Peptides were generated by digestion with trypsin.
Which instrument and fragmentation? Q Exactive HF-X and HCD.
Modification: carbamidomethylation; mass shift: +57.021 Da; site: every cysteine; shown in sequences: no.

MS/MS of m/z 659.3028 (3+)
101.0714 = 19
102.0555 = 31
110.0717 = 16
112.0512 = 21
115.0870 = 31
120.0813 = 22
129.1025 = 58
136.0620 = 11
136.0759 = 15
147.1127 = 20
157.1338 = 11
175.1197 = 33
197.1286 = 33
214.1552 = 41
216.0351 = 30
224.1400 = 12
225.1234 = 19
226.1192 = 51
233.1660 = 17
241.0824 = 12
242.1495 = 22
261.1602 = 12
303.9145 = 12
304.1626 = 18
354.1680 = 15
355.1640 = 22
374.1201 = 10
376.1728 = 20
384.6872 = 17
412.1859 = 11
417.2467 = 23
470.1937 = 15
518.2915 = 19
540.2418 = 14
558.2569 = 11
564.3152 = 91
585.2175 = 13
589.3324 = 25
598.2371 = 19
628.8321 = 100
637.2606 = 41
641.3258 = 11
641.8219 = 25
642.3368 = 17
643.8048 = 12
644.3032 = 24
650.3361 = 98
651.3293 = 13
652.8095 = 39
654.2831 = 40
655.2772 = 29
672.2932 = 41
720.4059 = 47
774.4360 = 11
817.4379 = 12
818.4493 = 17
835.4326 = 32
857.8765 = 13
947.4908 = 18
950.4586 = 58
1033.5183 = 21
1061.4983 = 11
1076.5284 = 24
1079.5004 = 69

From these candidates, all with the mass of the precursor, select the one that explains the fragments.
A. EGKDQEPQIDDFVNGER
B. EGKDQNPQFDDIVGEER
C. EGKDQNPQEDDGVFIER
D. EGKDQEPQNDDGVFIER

EGKDQNPQEDDGVFIER, choice C. For the b and y ions, the match counts are 3 for A, 6 for B, 11 for C and 8 for D.

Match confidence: 0.99
Peak identities: 101.0714 -> Q immonium | 102.0555 -> a1 | 120.0813 -> F immonium | 175.1197 -> y1 | 304.1626 -> y2 | 355.1640 -> PQE internal | 376.1728 -> b7-H2O^2+ | 412.1859 -> b4-H2O | 417.2467 -> y3 | 540.2418 -> b5-H2O | 558.2569 -> b5 | 564.3152 -> y4 | 585.2175 -> PQEDD internal | 643.8048 -> y11-H2O^2+ | 644.3032 -> y11-NH3^2+ | 652.8095 -> y11^2+ | 654.2831 -> b6-H2O | 672.2932 -> b6 | 720.4059 -> y6 | 835.4326 -> y7 | 950.4586 -> y8 | 1061.4983 -> y9-H2O | 1079.5004 -> y9